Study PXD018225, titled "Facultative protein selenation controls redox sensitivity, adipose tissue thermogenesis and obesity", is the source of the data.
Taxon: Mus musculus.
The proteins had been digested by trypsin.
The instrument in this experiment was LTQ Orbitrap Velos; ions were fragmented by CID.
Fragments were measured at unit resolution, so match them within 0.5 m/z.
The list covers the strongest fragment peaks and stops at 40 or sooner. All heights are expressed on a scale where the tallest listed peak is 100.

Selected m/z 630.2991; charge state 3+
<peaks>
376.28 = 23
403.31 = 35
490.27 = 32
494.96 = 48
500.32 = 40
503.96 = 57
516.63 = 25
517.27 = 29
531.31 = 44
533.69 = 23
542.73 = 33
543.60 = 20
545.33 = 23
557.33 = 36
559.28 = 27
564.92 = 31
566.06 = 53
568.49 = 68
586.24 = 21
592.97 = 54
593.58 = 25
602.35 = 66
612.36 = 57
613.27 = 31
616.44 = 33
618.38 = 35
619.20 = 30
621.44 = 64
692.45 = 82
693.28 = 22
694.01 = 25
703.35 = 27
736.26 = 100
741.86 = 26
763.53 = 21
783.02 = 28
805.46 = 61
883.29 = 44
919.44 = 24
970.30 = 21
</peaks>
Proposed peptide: (tmt)-ISDFLNSFDMSC(nem)R, probability 99%
Mass error: +3.0 ppm
Order taken from the database: I1-D3, C12-R13
Fragment assignments:
<peaks>
376.28 = 23 "n/a"
403.31 = 35 "y2"
490.27 = 32 "y3"
494.96 = 48 "b7-H2O^2"
500.32 = 40 "n/a"
503.96 = 57 "b7^2"
516.63 = 25 "n/a"
517.27 = 29 "a3"
531.31 = 44 "n/a"
533.69 = 23 "n/a"
542.73 = 33 "y8^2"
543.60 = 20 "n/a"
545.33 = 23 "b3"
557.33 = 36 "n/a"
559.28 = 27 "n/a"
564.92 = 31 "n/a"
566.06 = 53 "n/a"
568.49 = 68 "b8-H2O^2"
586.24 = 21 "n/a"
592.97 = 54 "n/a"
593.58 = 25 "n/a"
602.35 = 66 "n/a"
612.36 = 57 "n/a"
613.27 = 31 "n/a"
616.44 = 33 "n/a"
618.38 = 35 "n/a"
619.20 = 30 "n/a"
621.44 = 64 "y4"
692.45 = 82 "b4"
693.28 = 22 "b4 M+1"
694.01 = 25 "n/a"
703.35 = 27 "n/a"
736.26 = 100 "y5"
741.86 = 26 "n/a"
763.53 = 21 "n/a"
783.02 = 28 "n/a"
805.46 = 61 "b5"
883.29 = 44 "y6"
919.44 = 24 "b6"
970.30 = 21 "y7"
</peaks>